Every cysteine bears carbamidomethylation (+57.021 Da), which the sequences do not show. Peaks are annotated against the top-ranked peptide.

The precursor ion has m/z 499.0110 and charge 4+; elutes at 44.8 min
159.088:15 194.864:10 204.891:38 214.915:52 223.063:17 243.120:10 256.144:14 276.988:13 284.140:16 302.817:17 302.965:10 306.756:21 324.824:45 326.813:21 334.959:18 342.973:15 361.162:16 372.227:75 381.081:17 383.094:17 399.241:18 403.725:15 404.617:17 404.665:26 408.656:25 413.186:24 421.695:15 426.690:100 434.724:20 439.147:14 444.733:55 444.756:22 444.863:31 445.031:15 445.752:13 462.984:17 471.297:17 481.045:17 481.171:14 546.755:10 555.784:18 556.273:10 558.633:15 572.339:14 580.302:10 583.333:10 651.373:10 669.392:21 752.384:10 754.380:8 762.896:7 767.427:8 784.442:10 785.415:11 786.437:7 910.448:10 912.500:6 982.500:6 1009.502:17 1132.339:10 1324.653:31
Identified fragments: {"372.23": "y3+", "471.30": "y4+", "555.78": "b9++", "572.34": "y5+", "580.30": "b5-NH3+", "651.37": "y6-H2O+", "669.39": "y6+", "754.38": "y13-H2O++", "1009.50": "b8+", "1324.65": "b11+"}
Ranking:
- KKNPEPWETVDPTVPQK 90%
Modified residues: none | Calculated mass: 1992.0316 Da | Precursor mass error: -8.4 ppm | Explained intensity: 18% | Bonds covered: 6 of 16 | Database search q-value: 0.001 | Source protein: Chromosome 15 C15orf48 homolog (C15H15orf48, A0A2I3SEX6) | Species: Pan troglodytes | Measured neutral mass: 1992.015 Da | Residues whose order the peaks leave open: K1-E8, V10-D11, P15-K17

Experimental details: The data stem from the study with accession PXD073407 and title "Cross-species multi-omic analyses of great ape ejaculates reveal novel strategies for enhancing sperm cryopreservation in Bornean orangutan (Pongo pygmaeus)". Organisms in this study: Pan troglodytes and Pongo pygmaeus. Experimental condition: material: sperm cells. For digestion, trypsin was used. What were the spectra measured on? Orbitrap Fusion.